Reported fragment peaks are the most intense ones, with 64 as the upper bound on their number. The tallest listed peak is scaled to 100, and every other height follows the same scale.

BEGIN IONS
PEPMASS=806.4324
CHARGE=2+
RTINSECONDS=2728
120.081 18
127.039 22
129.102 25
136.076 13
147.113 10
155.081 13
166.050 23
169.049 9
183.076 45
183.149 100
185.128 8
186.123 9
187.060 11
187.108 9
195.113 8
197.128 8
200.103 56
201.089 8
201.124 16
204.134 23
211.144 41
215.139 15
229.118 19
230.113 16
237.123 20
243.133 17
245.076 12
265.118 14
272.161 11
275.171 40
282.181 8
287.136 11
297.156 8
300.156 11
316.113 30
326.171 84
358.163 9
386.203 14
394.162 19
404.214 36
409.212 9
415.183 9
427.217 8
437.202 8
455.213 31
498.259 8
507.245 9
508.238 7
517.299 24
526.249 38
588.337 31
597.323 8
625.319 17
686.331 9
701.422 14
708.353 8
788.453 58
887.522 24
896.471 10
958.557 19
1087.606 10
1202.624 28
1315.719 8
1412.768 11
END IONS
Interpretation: AQPLDEAVSLAIEAGK, probability 99%
Chemical formula: C70H118N18O25 | Precursor error: -0.8 ppm | Share of listed intensity explained: 59% | Bond coverage: 14 of 15 | Protein: Elongation factor 2 (AA0117_g10212, A0A177DKK1) | Location: 590-605 | Specificity: one end was not made by the enzyme | Stretches of unproven order: A1-Q2
Ion assignments:
mz,ion
147.113,y1
204.134,y2
275.171,y3
404.214,y4
517.299,y5
588.337,y6
701.422,y7
788.453,y8
887.522,y9
958.557,y10
1087.606,y11
1202.624,y12
1315.719,y13
1412.768,y14
200.103,b2
297.156,b3
129.102,y1-H2O
186.123,y2-H2O
187.108,y2-NH3
386.203,y4-H2O
183.076,b2-NH3
508.238,b5-NH3
272.161,internal SLA
300.156,internal EAV
316.113,internal DEA
326.171,internal PLD
358.163,internal LDE
415.183,internal DEAV
455.213,internal PLDE
526.249,internal PLDEA
625.319,internal PLDEAV

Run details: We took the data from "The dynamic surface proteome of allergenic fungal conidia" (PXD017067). Sample conditions: organism: Alternaria alternata; material: resting conidia. The proteins underwent trypsin digestion. The mass spectrometer was Q Exactive.